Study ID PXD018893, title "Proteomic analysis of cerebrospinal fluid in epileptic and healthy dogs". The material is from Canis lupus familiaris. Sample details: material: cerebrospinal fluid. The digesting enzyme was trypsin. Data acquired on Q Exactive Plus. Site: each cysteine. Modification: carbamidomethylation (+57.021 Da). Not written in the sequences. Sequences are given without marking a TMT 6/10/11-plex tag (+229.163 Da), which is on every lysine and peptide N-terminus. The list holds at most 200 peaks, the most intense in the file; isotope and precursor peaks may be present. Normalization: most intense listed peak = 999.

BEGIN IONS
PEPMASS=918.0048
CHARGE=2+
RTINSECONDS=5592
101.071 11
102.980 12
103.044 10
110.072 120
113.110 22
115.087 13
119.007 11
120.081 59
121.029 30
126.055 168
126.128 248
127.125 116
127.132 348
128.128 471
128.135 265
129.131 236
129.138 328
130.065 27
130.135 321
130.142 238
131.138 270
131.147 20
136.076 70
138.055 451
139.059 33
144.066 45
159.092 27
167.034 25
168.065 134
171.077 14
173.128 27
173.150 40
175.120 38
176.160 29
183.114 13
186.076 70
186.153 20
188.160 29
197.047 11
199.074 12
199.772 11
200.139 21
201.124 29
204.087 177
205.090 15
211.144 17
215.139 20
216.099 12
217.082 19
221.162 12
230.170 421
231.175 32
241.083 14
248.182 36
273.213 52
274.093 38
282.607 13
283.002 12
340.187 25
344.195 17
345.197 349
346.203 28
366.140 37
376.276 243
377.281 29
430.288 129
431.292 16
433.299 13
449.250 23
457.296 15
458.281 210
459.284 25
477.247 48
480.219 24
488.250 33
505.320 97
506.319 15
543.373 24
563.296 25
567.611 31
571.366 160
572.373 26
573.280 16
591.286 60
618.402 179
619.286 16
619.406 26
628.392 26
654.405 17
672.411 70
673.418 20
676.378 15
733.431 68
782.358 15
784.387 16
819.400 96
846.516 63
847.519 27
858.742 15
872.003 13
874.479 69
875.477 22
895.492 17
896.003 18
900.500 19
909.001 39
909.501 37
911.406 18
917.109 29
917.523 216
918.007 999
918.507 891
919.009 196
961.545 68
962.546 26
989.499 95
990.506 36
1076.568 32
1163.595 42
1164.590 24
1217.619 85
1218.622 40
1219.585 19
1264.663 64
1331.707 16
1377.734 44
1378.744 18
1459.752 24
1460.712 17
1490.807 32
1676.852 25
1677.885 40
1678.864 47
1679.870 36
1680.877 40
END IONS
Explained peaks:
376.276,y1+
505.320,y2+
618.402,y3+
733.431,y4+
846.516,y5+
961.545,y6+
1076.568,y7+
1163.595,y8+
1264.663,y9+
1377.734,y10+
1490.807,y11+
345.197,b1+
458.281,b2+
571.366,b3+
672.411,b4+
874.479,b6+
989.499,b7+
1217.619,b9+
1459.752,b11+
654.405,b4-H2O+
430.288,a2+
543.373,a3+
909.001,p-H2O++
918.007,p++
215.139,int LT
230.170,intact tag
126.128,reporter
127.125,reporter
127.132,reporter
128.128,reporter
128.135,reporter
129.131,reporter
129.138,reporter
130.135,reporter
130.142,reporter
131.138,reporter
131.147,reporter
231.175,intact tag isotope
346.203,b1+ isotope
377.281,y1+ isotope
431.292,a2+ isotope
459.284,b2+ isotope
506.319,y2+ isotope
572.373,b3+ isotope
619.406,y3+ isotope
673.418,b4+ isotope
847.519,y5+ isotope
875.477,b6+ isotope
909.501,p-H2O++ isotope
918.507,p++ isotope
919.009,p++ 2nd isotope
962.546,y6+ isotope
990.506,b7+ isotope
1164.590,y8+ isotope
1218.622,b9+ isotope
1378.744,y10+ isotope
Leading candidate: DILTSN(deam)DIDIEK
Chance of being right: 0.99
Mods: deamidation on N6; Share of listed intensity explained: 72%; Bonds covered: 11 of 11; Precursor neutral mass: 1833.995 Da; Order not shown by the fragments: none